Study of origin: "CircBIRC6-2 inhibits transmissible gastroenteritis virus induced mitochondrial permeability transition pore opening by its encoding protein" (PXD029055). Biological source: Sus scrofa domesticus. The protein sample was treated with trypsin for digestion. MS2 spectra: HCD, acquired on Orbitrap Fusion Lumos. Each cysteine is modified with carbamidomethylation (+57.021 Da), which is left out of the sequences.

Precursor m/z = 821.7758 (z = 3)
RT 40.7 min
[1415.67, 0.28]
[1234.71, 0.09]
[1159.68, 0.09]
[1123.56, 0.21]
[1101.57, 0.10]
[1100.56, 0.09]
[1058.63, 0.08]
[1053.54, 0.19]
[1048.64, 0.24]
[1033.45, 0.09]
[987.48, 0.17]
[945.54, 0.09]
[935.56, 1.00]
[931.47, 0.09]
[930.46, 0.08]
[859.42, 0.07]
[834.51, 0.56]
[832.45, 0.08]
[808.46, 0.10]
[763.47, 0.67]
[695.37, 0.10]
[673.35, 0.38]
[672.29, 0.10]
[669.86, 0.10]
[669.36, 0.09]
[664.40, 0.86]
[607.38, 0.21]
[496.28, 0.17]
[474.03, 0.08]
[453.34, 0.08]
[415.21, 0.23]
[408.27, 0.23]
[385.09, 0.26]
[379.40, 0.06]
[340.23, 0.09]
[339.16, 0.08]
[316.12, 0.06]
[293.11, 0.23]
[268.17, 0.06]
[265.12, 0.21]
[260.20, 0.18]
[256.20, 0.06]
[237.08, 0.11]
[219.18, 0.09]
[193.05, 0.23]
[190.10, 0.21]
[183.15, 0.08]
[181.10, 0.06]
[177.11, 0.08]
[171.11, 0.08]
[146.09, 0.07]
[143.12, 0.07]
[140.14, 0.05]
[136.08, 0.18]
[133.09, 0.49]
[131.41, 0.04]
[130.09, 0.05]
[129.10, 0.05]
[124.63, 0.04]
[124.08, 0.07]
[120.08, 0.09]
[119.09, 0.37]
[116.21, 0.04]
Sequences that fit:
1. YEPLGLDAAGIEDAITAVGSFILK (99%)
Modified residues: none
Molecular formula: C113H179N25O36
Theoretical neutral mass: 2462.2945 Da
Mass error: +4.5 ppm
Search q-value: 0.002
Interpreted peaks: 260.20 is y2, 607.38 is y5, 664.40 is y6, 763.47 is y7, 834.51 is y8, 935.56 is y9, 1048.64 is y10, 1234.71 is y12, 293.11 is b2, 673.35 is b6, 859.42 is b8, 930.46 is b9, 987.48 is b10, 1100.56 is b11, 1415.67 is b14, 129.10 is y1-H2O, 130.09 is y1-NH3, 265.12 is a2, 143.12 is int LG-CO, 171.11 is int LG, 268.17 is int PLG, 316.12 is int EDA, 496.28 is int PLGLD, 120.08 is Imm-F, 136.08 is Imm-Y, 931.47 is b9 M+1, 1101.57 is b11 M+1